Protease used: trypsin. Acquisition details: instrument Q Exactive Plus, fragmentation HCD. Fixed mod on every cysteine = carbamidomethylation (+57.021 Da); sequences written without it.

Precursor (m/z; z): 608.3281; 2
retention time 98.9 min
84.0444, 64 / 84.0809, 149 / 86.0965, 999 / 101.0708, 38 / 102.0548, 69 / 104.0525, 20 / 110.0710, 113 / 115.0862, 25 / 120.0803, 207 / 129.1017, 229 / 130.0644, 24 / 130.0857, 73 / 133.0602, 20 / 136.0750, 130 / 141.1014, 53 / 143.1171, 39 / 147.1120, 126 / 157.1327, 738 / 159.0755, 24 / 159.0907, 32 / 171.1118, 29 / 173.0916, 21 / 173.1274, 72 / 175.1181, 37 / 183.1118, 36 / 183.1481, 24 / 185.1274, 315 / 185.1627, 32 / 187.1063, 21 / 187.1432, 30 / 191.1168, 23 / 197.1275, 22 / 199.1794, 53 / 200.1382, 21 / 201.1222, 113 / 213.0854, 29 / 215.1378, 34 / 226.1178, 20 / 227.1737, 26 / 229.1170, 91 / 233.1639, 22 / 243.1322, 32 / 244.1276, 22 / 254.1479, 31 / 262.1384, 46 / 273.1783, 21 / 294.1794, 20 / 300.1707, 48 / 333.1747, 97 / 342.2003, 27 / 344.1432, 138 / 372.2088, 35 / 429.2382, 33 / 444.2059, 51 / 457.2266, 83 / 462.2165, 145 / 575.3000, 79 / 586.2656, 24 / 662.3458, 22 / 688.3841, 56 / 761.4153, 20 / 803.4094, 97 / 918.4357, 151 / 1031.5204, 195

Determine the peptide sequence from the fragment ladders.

Precursor at m/z 608.3281 and 2+, hence neutral mass 1214.642 Da.

For the y series, read from the C-terminus and start from water plus a proton (19.018):
y1 147.1120: +128.0942 = K
y2 262.1384: +115.0264 = possibly D
y3 333.1747: +71.0363 = A
y4 462.2165: +129.0418 = E
y5 575.3000: +113.0835 = L/I
y6 688.3841: +113.0841 = L/I
y7 803.4094: +115.0253 = D
y8 918.4357: +115.0263 = D
y9 1031.5204: +113.0847 = L/I
Remaining mass between the last y ion and MH+: 184.13 = maybe A + L/I; order not shown

What the steps support is <184.13>LDDLLEA<115.0264>K; they leave the rest open. Leu and Ile weigh the same, so both are written L.

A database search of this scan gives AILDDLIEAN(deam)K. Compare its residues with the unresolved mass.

- AI: calculated 184.121, observed 184.13
- N(deam): calculated 115.027, observed 115.0264
Its calculated mass is 1214.639 Da, and the precursor gives 1214.642.

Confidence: 99%
Marked peaks: E-H2O immonium (84.0444) | K-NH3 immonium (84.0809) | L/I immonium (86.0965) | E immonium (102.0548) | y1-H2O (129.1017) | y1-NH3 (130.0857) | y1 (147.1120) | a2 (157.1327) | b2 (185.1274) | int IL-CO (199.1794) | int LD-CO (201.1222) | int IE-CO (215.1378) | int IL (227.1737) | int LD (229.1170) | int IE (243.1322) | y2-H2O (244.1276) | y2 (262.1384) | y3 (333.1747) | int ILD (342.2003) | int LDD (344.1432) | y4-H2O (444.2059) | int ILDD (457.2266) | y4 (462.2165) | y5 (575.3000) | y6 (688.3841) | y7 (803.4094) | y8 (918.4357) | y9 (1031.5204)